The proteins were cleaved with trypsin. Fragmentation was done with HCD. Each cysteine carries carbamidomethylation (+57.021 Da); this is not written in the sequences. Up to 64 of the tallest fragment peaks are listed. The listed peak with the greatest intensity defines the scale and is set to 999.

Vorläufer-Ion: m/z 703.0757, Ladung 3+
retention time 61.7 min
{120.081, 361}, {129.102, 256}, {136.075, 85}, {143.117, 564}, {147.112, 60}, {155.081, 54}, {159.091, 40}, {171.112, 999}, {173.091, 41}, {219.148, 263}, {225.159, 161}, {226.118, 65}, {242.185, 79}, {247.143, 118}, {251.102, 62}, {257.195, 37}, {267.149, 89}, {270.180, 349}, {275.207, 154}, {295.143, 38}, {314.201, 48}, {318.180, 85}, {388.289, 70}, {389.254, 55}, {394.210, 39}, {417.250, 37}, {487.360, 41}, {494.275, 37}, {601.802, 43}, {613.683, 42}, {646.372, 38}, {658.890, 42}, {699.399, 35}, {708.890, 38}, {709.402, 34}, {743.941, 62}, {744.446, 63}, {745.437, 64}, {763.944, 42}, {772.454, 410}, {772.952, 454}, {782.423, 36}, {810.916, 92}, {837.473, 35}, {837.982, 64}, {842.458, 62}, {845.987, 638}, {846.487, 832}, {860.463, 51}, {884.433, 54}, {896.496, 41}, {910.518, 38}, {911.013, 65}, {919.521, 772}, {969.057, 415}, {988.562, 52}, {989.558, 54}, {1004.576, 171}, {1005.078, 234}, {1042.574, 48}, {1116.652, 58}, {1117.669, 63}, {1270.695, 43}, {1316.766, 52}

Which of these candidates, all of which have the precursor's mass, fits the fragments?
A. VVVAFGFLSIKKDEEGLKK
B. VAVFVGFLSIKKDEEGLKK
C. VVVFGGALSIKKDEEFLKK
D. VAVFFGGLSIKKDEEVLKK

D fits best. Matched b and y ions stand at 5 for A, 11 for B, 5 for C and 19 for D.

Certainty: secure
Interpreted peaks: y1 = 147.112; y2 = 275.207; y3 = 388.289; y4 = 487.360; y6 = 745.437; y7 = 860.463; y8 = 988.562; y9 = 1116.652; y11 = 1316.766; y11^2 = 658.890; y13^2 = 743.941; y14^2 = 772.454; y15^2 = 845.987; y16^2 = 919.521; y17^2 = 969.057; y17^3 = 646.372; y18^2 = 1004.576; b2 = 171.112; b3 = 270.180; b4 = 417.250; y1-18 = 129.102; y2-18 = 257.195; y7-18 = 842.458; y14-17^2 = 763.944; y15-17^2 = 837.473; y16-18^2 = 910.518; y16-17^2 = 911.013; a2 = 143.117; a3 = 242.185; a4 = 389.254; internal VF-28 = 219.148; internal VF = 247.143; internal FF-28 = 267.149; internal FF = 295.143; internal AVF = 318.180; internal VFF = 394.210; imm F = 120.081; y13^2 iso1 = 744.446; y14^2 iso1 = 772.952; y15-17^2 iso1 = 837.982; y15^2 iso1 = 846.487; y8 iso1 = 989.558; y18^2 iso1 = 1005.078